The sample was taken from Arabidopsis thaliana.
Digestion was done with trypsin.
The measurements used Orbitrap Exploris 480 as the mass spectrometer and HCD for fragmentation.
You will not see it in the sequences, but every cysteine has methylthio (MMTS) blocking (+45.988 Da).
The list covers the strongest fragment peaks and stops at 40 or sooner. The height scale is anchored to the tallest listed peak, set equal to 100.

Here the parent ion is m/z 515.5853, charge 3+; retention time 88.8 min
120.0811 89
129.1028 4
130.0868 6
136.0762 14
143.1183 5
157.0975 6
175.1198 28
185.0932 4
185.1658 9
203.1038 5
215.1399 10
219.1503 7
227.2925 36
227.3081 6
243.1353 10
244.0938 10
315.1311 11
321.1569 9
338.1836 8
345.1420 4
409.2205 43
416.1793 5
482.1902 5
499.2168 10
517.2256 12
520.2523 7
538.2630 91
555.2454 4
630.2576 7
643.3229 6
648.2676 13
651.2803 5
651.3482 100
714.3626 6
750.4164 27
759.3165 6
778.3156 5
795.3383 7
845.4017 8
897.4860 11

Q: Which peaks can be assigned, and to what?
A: 175.1198 = y1, 338.1836 = y2, 409.2205 = y3, 538.2630 = y4, 651.3482 = y5, 750.4164 = y6, 897.4860 = y7, 203.1038 = b2, 517.2256 = b5, 648.2676 = b6, 795.3383 = b7, 321.1569 = y2-NH3, 520.2523 = y4-H2O, 185.0932 = b2-H2O, 499.2168 = b5-H2O, 630.2576 = b6-H2O, 778.3156 = b7-NH3, 215.1399 = int(IE-CO), 243.1353 = int(IE), 244.0938 = int(NE), 315.1311 = int(NEA), 345.1420 = int(TNE), 416.1793 = int(TNEA), 120.0811 = imm F, 136.0762 = imm Y

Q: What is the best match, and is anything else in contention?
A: TTNEAMFVIEAYR (firm)

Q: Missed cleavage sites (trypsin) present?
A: No missed cleavages.

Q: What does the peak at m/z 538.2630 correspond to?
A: The identity of the m/z 538.2630 peak is y4: the last 4 residues (EAYR), charge 1+.